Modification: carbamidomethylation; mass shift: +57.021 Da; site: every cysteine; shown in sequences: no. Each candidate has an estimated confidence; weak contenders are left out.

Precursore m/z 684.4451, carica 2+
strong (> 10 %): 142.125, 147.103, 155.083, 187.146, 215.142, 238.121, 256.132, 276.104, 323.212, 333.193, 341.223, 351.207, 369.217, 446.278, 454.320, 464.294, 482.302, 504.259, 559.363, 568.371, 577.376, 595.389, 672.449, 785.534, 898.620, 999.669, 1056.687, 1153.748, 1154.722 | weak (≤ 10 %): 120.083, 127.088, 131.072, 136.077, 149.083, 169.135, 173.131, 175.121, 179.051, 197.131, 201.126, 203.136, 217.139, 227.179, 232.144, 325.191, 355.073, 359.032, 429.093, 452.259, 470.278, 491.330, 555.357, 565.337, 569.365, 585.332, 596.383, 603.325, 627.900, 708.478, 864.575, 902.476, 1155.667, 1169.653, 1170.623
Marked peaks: internal-PG-28 127.088, internal-PG 155.083, y1 175.121, a2 187.146, b2-18 197.131, b2 215.142, internal-IL 227.179, y2 232.144, internal-TPG-18 238.121, internal-TPG 256.132, y3 333.193, a4 341.223, b4-18 351.207, b4 369.217, y4 446.278, b5-18 452.259, internal-PGTIL 482.302, y9-18(2+) 491.330, y5 559.363, b6-18 565.337, y11-18(2+) 568.371, y11(2+) 577.376, internal-PGTILI 595.389, y12(2+) 627.900, y6 672.449, y7 785.534, y8 898.620, y9 999.669, y10 1056.687, y11 1153.748
Interpretation: ITPGTILIILTGR
Confidence: almost certain
Modifications: none
Formula: C63H114N16O17
Precursor error: +15.2 ppm
Bond coverage: 12 of 12
From protein: Large ribosomal subunit protein eL6 (RPL6, Q02878)
Protein positions: 144-156
Organism: Homo sapiens
Termini: one end was not made by the enzyme

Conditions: Source species: Homo sapiens. Sample details: strain: HK-2; material: cells; treatment: sodium oxalate. The proteins had been digested by trypsin. The spectra come from Q Exactive, and fragmentation was by HCD.